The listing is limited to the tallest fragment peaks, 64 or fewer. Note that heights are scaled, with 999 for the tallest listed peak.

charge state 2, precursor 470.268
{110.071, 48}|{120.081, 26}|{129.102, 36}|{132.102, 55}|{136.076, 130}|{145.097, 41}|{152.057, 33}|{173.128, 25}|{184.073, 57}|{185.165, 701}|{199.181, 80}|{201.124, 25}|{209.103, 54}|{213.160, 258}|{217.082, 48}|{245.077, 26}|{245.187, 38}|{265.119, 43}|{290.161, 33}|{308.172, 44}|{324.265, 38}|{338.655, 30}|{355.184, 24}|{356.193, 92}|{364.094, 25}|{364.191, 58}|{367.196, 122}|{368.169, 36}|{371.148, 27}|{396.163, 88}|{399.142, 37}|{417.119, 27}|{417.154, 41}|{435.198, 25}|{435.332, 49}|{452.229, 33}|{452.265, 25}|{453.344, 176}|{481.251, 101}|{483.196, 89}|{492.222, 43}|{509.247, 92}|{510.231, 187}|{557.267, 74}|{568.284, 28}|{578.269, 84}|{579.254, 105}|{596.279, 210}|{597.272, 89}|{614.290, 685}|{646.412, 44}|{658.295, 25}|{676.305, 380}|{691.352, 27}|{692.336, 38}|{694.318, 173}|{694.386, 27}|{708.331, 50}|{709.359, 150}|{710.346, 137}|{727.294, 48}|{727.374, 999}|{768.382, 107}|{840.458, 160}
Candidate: VLIGSNHSL (almost certain)
Calculated monoisotopic mass: 938.5185 Da | Matched intensity: 55% | Bond coverage: 6 of 8 | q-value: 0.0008 | Protein match: Protein transport protein Sec16A (SEC16A, O15027) | Protein's organism: Homo sapiens | Order not fixed by the main ion series: S5-N6, H7-S8
Annotated peaks:
{110.071, 48} immonium H|{120.081, 26} ?|{129.102, 36} ?|{132.102, 55} y1|{136.076, 130} ?|{145.097, 41} ?|{152.057, 33} ?|{173.128, 25} ?|{184.073, 57} ?|{185.165, 701} a2|{199.181, 80} ?|{201.124, 25} y2-H2O|{209.103, 54} ?|{213.160, 258} b2|{217.082, 48} ?|{245.077, 26} ?|{245.187, 38} ?|{265.119, 43} ?|{290.161, 33} ?|{308.172, 44} ?|{324.265, 38} ?|{338.655, 30} ?|{355.184, 24} y7-H2O^2|{356.193, 92} y3|{364.094, 25} ?|{364.191, 58} y7^2|{367.196, 122} ?|{368.169, 36} ?|{371.148, 27} ?|{396.163, 88} internal GSNH|{399.142, 37} ?|{417.119, 27} ?|{417.154, 41} ?|{435.198, 25} ?|{435.332, 49} ?|{452.229, 33} y4-H2O|{452.265, 25} ?|{453.344, 176} ?|{481.251, 101} ?|{483.196, 89} ?|{492.222, 43} ?|{509.247, 92} ?|{510.231, 187} ?|{557.267, 74} y5|{568.284, 28} ?|{578.269, 84} ?|{579.254, 105} ?|{596.279, 210} y6-H2O|{597.272, 89} ?|{614.290, 685} y6|{646.412, 44} ?|{658.295, 25} ?|{676.305, 380} ?|{691.352, 27} ?|{692.336, 38} ?|{694.318, 173} ?|{694.386, 27} ?|{708.331, 50} ?|{709.359, 150} y7-H2O|{710.346, 137} y7-NH3|{727.294, 48} ?|{727.374, 999} y7|{768.382, 107} ?|{840.458, 160} y8

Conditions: Sample from Homo sapiens. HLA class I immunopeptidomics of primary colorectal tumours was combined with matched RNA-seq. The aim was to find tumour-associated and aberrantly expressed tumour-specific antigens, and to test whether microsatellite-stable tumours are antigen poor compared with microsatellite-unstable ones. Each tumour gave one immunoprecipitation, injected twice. The sample: material: primary tumor tissue (rectum); clinical group: rectum adenocarcinoma; extract: HLA class I peptides (W6/32 immunoprecipitation). The samples were not digested with a protease. MS/MS acquired on Orbitrap Ascend.